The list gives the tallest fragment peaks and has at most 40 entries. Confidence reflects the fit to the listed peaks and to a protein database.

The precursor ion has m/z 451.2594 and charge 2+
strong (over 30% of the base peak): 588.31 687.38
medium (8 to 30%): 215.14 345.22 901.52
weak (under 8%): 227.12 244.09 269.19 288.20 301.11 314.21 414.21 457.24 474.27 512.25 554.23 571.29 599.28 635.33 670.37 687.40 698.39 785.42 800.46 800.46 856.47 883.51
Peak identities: 215.14 -> b2+, 244.09 -> NE internal, 288.20 -> y2+, 314.21 -> b3+, 345.22 -> y3+, 457.24 -> y4-NH3+, 474.27 -> y4+, 571.29 -> y5-NH3+, 588.31 -> y5+, 687.38 -> y6+, 800.46 -> y7+
Candidate sequences: {"TLVNEGIR": 0.99}
PTMs: none; Share of listed intensity explained: 81%; Bond coverage: 6 of 7; Precursor neutral mass: 900.504 Da

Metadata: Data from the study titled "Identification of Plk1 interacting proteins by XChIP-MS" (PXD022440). Species of origin: Xenopus laevis. Sample details: material: chromatin immunoprecipitate from sperm nuclei replicated in egg extract; extract: formaldehyde cross-linked chromatin immunoprecipitation, in-gel tryptic digest. enzyme=trypsin. Measured on TripleTOF 4600.